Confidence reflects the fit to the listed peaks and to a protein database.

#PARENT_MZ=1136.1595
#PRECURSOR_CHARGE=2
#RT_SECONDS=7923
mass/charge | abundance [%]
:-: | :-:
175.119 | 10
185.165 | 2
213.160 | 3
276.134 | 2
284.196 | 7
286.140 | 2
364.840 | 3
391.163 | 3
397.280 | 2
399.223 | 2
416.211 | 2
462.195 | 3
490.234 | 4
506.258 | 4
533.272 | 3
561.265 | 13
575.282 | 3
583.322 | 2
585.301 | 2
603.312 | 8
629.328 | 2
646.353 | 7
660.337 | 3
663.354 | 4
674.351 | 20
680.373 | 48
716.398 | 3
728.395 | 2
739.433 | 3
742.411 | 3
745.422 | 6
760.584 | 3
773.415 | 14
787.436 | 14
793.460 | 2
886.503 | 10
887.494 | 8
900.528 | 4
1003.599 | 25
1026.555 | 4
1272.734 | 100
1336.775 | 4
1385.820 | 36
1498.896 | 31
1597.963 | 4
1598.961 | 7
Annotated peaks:
- 175.119: y1+
- 185.165: a2+
- 213.160: b2+
- 276.134: internal AGF
- 284.196: b3+
- 286.140: internal DAV
- 391.163: internal AGFD
- 397.280: internal AVIL
- 399.223: internal DAVI
- 506.258: internal PPPVD
- 583.322: y5+
- 585.301: b6-H2O+
- 603.312: b6+
- 646.353: a7+
- 663.354: y6-NH3+
- 674.351: b7+
- 680.373: y6+
- 745.422: a8+
- 773.415: b8+
- 793.460: y7+
- 886.503: b9+
- 1003.599: y9+
- 1272.734: y12+
- 1385.820: y13+
- 1498.896: y14+
- 1597.963: y15+
- 1598.961: y15+ M+1
Best candidate: LVAGFDAVILPTAPILPPPVDR
Probability: 99%
Modified residues: none
Elemental formula: C108H175N25O28
Theoretical neutral mass: 2270.3038 Da
Protein match: Amidase (Pden_2671, A1B5G4)
Position in protein: 355-376

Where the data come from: Organism(s): Paracoccus denitrificans PD1222. Experimental condition: strain: PD1222; material: cells; time: mid-exponential phase; extract: SDS lysate, tryptic peptides (SP3). Enzyme: trypsin. The experiment used Q Exactive as its mass spectrometer.